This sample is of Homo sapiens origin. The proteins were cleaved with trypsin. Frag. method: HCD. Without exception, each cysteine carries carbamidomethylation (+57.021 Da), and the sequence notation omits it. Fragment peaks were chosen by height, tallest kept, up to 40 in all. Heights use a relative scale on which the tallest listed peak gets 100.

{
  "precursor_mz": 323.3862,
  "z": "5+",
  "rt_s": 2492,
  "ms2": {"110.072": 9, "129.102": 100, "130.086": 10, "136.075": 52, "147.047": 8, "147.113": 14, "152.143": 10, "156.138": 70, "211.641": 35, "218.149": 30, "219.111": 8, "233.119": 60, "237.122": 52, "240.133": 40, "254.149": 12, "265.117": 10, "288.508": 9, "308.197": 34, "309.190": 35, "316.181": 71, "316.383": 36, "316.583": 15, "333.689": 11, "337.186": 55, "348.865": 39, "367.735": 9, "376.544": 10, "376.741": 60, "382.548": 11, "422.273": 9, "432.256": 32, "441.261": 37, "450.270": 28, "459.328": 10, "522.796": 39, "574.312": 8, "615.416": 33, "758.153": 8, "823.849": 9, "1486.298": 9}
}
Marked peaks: y(1)+ (147.113); y(2)+ (218.149); y(4)+ (459.328); y(6)+ (615.416); y(7)++ (376.741); y(8)++ (441.261); y(9)++ (522.796); y(9)+++ (348.865); y(10)+++ (382.548); y(1)-H2O+ (129.102); y(1)-NH3+ (130.086); y(8)-H2O++ (432.256); b(2)-H2O+ (240.133); b(3)-H2O+ (337.186); b(4)-H2O+ (450.270); internal TY-CO (237.122); internal TY (265.117); immonium H (110.072); immonium Y (136.075)
Likeliest peptide: EKPLTYEHGVKLAK 0.99
Modifications: none | Chemical formula: C74H121N19O21 | Calculated mass: 1611.8984 Da | Explained intensity: 58% | Backbone bonds with an ion: 8 of 13 | Protein match: Rho-related GTP-binding protein RhoJ (RHOJ, Q9H4E5) | Species: Homo sapiens | Residues whose order the peaks leave open: E1-L4, G9-V10, K11-L12